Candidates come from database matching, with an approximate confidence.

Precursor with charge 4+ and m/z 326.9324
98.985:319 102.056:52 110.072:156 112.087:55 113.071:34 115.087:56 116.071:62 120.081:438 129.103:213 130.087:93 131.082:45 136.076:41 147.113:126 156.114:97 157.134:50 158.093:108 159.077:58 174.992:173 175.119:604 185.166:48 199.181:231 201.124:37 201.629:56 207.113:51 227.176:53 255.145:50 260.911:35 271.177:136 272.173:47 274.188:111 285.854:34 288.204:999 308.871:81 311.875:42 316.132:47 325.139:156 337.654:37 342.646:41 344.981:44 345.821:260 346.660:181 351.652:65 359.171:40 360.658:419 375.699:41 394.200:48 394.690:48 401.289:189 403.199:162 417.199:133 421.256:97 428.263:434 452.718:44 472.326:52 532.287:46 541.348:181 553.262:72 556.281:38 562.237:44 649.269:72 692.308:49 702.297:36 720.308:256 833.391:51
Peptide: GTTHHDALAILR
Certainty: near certain
Other contenders: n/a
Modifications: none
Chemical formula: C56H93N19O17
Theoretical neutral mass: 1303.6997 Da
Precursor mass error: +0.6 ppm
Share of listed intensity explained: 49%
Cleavages seen: 7 of 11
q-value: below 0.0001
Protein: Pro-interleukin-16 (IL16, Q14005)
Protein's organism: Homo sapiens
Order not fixed by the main ion series: G1-T2, T3-D6
Fragment ions: imm H 110.072, imm R-NH3 112.087, a2 131.082, y1-NH3 158.093, b2 159.077, y1 175.119, internal IL-CO 199.181, internal IL 227.176, y2-NH3 271.177, y2 288.204, b6-H2O++ 316.132, b6++ 325.139, b7-H2O++ 351.652, b7++ 360.658, y3 401.289, b8++ 417.199, b9++ 452.718, y4 472.326, b6 649.269, a7 692.308, b7-H2O 702.297, b7 720.308, b8 833.391

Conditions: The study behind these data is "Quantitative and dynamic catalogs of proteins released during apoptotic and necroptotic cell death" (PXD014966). Organism: Homo sapiens. Sample details: time: 1 h; method: label-free. The digest was prepared with trypsin. Precursors were fragmented using HCD.